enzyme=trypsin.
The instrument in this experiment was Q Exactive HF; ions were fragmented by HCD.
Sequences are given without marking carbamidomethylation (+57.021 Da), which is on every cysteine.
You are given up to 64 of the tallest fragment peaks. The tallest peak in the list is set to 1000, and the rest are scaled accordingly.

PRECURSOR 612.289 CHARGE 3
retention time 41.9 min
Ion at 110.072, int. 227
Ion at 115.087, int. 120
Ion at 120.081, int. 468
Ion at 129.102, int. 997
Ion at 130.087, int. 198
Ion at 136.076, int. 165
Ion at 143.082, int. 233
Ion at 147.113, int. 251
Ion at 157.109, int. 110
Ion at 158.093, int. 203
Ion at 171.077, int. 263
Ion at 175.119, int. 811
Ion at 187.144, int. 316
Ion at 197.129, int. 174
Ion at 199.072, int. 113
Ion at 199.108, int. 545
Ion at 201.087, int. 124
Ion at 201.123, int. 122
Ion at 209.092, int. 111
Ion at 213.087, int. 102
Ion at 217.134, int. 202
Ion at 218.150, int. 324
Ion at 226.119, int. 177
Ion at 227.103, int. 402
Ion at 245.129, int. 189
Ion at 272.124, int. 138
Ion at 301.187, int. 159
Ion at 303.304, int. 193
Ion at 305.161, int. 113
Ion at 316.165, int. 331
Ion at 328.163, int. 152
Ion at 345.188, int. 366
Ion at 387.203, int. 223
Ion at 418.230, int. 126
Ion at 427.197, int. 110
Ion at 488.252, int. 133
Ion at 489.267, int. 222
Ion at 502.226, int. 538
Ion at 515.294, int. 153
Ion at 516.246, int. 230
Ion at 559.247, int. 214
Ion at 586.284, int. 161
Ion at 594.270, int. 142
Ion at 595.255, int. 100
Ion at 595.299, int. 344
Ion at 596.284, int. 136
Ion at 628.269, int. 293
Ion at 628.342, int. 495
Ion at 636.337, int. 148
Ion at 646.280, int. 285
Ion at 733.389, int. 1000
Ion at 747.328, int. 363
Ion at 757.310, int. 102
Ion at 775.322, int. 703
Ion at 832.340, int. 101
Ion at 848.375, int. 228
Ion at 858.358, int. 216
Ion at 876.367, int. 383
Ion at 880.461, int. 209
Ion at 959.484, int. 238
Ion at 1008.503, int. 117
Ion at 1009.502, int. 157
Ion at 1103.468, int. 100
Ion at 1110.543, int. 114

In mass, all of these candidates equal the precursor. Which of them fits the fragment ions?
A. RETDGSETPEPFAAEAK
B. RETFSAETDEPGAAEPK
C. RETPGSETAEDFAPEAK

Candidate A. Match counts for b and y ions: 13 for A, 2 for B and 3 for C.

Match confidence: 99%
Ions assigned: Imm-F (120.081), y1-H2O (129.102), y1-NH3 (130.087), y1 (147.113), y2-NH3 (201.123), y2 (218.150), AAE internal (272.124), PFA internal (316.165), b3 (387.203), y4 (418.230), y5 (489.267), b4 (502.226), PFAAE internal (516.246), b5 (559.247), y11-H2O 2+ (586.284), b6-H2O (628.269), y6 (636.337), b6 (646.280), y7 (733.389), a7 (747.328), b7-H2O (757.310), b7 (775.322), a8 (848.375), b8-H2O (858.358), b8 (876.367), y9 (959.484)